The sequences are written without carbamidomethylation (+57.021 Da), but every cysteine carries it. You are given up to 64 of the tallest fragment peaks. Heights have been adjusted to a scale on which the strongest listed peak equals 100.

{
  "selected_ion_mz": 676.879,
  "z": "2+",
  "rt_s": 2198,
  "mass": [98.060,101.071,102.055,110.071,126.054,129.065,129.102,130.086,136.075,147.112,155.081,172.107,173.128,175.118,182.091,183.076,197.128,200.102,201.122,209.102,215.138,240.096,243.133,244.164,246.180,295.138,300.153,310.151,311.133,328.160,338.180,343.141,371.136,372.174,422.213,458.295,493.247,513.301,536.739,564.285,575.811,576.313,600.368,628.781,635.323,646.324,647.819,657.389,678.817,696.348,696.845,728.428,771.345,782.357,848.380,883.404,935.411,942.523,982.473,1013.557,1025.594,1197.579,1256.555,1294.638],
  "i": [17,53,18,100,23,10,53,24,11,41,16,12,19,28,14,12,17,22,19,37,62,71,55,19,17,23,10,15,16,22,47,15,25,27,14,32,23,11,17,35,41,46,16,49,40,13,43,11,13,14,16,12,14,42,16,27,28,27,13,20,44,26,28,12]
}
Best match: QAQPTVQAAPTIK (0.99)
Modifications: none
Chemical formula: C59H101N17O19
Theoretical neutral mass: 1351.7460 Da
Cleavages seen: 6 of 12
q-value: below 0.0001
Protein match: HEAT repeat-containing protein 5B (HEATR5B, A0A671VDE9)
Position in protein: 2009-2021
Organism: Sparus aurata
Observed mass: 1351.743 Da
What each peak is: 101.071: a1, 129.102: y1-H2O, 130.086: y1-NH3, 147.112: y1, 172.107: a2, 182.091: b2-H2O, 183.076: b2-NH3, 200.102: b2, 310.151: b3-H2O, 311.133: b3-NH3, 328.160: b3, 458.295: y4, 513.301: y10 2+, 600.368: y6, 728.428: y7, 1025.594: y10
Likely also present: HAAAAAAAPPPGTELANNPER (3+, m/z 676.01): 175.118: y1, 209.102: b2, 422.213: b5, 493.247: b6, 564.285: b7, 635.323: b8, 1197.579: y11, 1294.638: y12

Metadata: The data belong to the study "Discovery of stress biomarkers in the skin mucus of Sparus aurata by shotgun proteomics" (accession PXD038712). Organism of origin: Sparus aurata. Conditions of this sample: material: skin mucus; treatment: hypoxia. Protein cleavage by trypsin. The measurements were made on Q Exactive.